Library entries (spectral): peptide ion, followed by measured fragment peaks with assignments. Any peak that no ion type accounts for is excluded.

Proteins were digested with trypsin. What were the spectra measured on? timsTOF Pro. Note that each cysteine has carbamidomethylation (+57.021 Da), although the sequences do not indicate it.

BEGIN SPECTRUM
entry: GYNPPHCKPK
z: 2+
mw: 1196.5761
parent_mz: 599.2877
  Peak m/z  INTENSITY      label
--------------------------------
   863.443        999         y7
   766.390        398         y6
   432.227        172      y7 2+
   523.240        109 internal PHCK
   383.698        106      y6 2+
   669.345         84         y5
   532.287         83         y4
   489.250         74      y8 2+
   960.475         65     y8-NH3
   954.399         59         b8
   335.128         58         b3
   480.729         57  y8-NH3 2+
   517.228         53  b9-H2O 2+
   423.721         50  y7-NH3 2+
   717.336         49 internal PPHCKP
   372.255         46         y3
   244.162         45         y2
   512.212         37     b5-NH3
END SPECTRUM
Confidence in the match: high

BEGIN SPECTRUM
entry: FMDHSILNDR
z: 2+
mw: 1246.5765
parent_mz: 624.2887
  Peak m/z  INTENSITY      label
--------------------------------
   717.378        999         y6
   969.466        401         y8
   517.269        278         y4
   630.346        235         y5
   427.716        209      y7 2+
   854.441        184         y7
   618.226        153         b5
   615.280        137 prec-H2O 2+
   418.715        136  y7-H2O 2+
   531.192        132         b4
   503.201        124         a4
   404.185        117         y3
   600.217        101     b5-H2O
  1056.433         98     b9-NH3
   550.757         61      y9 2+
   615.773         56 prec-NH3 2+
   485.241         51      y8 2+
END SPECTRUM
Confidence in the match: high

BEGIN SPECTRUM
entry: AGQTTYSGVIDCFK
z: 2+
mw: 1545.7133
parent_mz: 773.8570
  Peak m/z  INTENSITY      label
--------------------------------
   925.435        999         y8
  1088.501        905         y9
   682.317        636         y5
   569.231        550         y4
  1189.544        517        y10
   838.406        401         y7
   764.851        343 prec-H2O 2+
   441.201        296     b5-H2O
   454.202        262         y3
  1290.591        230        y11
   622.274        160         b6
   907.424        125     y8-H2O
   341.141        114     b4-NH3
   340.155        113     b4-H2O
END SPECTRUM
Confidence in the match: high